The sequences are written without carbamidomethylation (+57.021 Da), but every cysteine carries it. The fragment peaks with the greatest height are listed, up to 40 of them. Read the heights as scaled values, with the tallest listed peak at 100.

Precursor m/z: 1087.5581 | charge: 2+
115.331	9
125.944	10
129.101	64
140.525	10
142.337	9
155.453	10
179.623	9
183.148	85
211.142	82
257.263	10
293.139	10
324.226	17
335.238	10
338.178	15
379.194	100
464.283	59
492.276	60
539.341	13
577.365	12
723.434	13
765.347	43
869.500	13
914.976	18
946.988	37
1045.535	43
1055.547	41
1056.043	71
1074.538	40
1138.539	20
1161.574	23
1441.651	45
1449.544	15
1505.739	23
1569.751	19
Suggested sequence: (-17.03)-QAVPLIKSESPLVGTGM(+15.99)EYR [fairly confident, 90%]
Monoisotopic mass: 2173.1089 Da | Precursor error: -3.3 ppm | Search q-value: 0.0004 | Protein match: DNA-directed RNA polymerase subunit beta (rpoB, Q9L0L0) | Position in protein: 600-619 | Residues whose order the peaks leave open: Q1-V3, S8-S10, P11-E18, Y19-R20
What each peak is:
115.331	9 (unknown)
125.944	10 (unknown)
129.101	64 (unknown)
140.525	10 (unknown)
142.337	9 (unknown)
155.453	10 (unknown)
179.623	9 (unknown)
183.148	85 (unknown)
211.142	82 (unknown)
257.263	10 (unknown)
293.139	10 (unknown)
324.226	17 (internal PLI)
335.238	10 (unknown)
338.178	15 (y2)
379.194	100 (b4)
464.283	59 (a5)
492.276	60 (b5)
539.341	13 (unknown)
577.365	12 (unknown)
723.434	13 (unknown)
765.347	43 (y7-CH4SO)
869.500	13 (unknown)
914.976	18 (unknown)
946.988	37 (y17²⁺)
1045.535	43 (unknown)
1055.547	41 (precursor-CH4SO²⁺)
1056.043	71 (precursor-CH4SO²⁺ isotope)
1074.538	40 (unknown)
1138.539	20 (y10)
1161.574	23 (y11-CH4SO)
1441.651	45 (y13)
1449.544	15 (unknown)
1505.739	23 (y14-CH4SO)
1569.751	19 (y14)

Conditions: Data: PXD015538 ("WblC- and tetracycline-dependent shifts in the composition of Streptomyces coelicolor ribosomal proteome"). organism=Streptomyces coelicolor A3(2). Recorded for this sample: strain: A3(2); material: 70S ribosome fraction; genotype: wblC deletion mutant; treatment: tetracycline; dose: 0.25 µg/ml; time: 2 h. Digestion was done with trypsin. Fragmentation by HCD; spectra measured on Q Exactive.